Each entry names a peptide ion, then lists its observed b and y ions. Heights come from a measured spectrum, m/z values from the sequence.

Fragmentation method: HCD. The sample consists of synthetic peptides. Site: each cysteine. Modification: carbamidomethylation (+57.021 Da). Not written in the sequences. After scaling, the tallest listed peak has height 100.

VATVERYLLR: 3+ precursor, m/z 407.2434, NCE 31
560.827=100.0 = y9++
525.309=89.0 = y8++
175.119=11.0 = y1
474.785=10.0 = y7++
171.113=9.0 = b2
360.729=6.0 = y5++
425.251=5.0 = y6++
564.350=3.0 = y4
288.203=1.0 = y2
401.287=1.0 = y3

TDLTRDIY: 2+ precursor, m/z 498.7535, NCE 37
780.425=100.0 = y6
702.342=72.0 = b6
667.341=70.0 = y5
217.082=44.0 = b2
895.452=41.0 = y7
182.081=37.0 = y1
566.293=14.0 = y4
815.426=5.0 = b7
587.315=4.0 = b5
330.166=3.0 = b3
351.674=3.0 = b6++
295.165=1.0 = y2

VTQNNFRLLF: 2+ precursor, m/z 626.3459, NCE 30
923.510=100.0 = y7
1051.568=66.0 = y8
201.123=56.0 = b2
809.467=48.0 = y6
166.086=44.0 = y1
695.424=40.0 = y5
430.722=38.0 = b7++
548.355=31.0 = y4
973.521=30.0 = b8
487.264=23.0 = b8++
576.812=23.0 = y9++
860.437=23.0 = b7
279.170=22.0 = y2
1152.616=22.0 = y9
526.288=18.0 = y8++
1086.605=13.0 = b9

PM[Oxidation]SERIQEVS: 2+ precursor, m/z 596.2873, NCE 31
494.232=100.0 = b8++
947.479=38.0 = y8
987.456=34.0 = b8
543.766=31.0 = b9++
429.711=19.0 = b7++
245.095=17.0 = b2
1094.515=17.0 = y9
858.414=11.0 = b7
205.118=8.0 = y2
106.050=5.0 = y1
860.447=4.0 = y7
730.355=3.0 = b6
731.405=3.0 = y6
309.139=2.0 = b5++
334.161=2.0 = y3
617.271=2.0 = b5
1086.525=2.0 = b9

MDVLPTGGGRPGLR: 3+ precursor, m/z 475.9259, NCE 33
484.275=100.0 = y10++
247.075=32.0 = b2
540.817=31.0 = y11++
590.352=27.0 = y12++
647.865=25.0 = y13++
346.143=17.0 = b3
175.119=10.0 = y1
435.749=4.0 = y9++
442.277=4.0 = y4
385.225=3.0 = y8++
967.543=3.0 = y10

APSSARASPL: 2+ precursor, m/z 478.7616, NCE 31
788.426=100.0 = y8
443.243=46.0 = y9++
229.155=32.0 = y2
701.394=28.0 = y7
728.369=14.0 = b8
169.097=12.0 = b2
885.479=11.0 = y9
614.362=8.0 = y6
316.187=4.0 = y3
256.129=3.0 = b3
364.688=3.0 = b8++
543.325=3.0 = y5

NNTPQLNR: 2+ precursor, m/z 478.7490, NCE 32
627.357=100.0 = y5
229.093=30.0 = b2
728.405=19.0 = y6
314.182=16.0 = y5++
402.246=12.0 = y3
530.305=12.0 = y4
175.119=9.0 = y1
289.162=7.0 = y2
330.141=7.0 = b3
842.448=2.0 = y7
364.706=1.0 = y6++

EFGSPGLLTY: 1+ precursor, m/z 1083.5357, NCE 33
663.371=100.0 = y6
688.330=22.0 = b7
283.129=13.0 = y2
801.414=12.0 = b8
575.246=8.0 = b6
277.118=7.0 = b2
421.172=6.0 = b4
902.462=6.0 = b9
396.213=4.0 = y3
750.403=4.0 = y7
182.081=3.0 = y1
334.140=3.0 = b3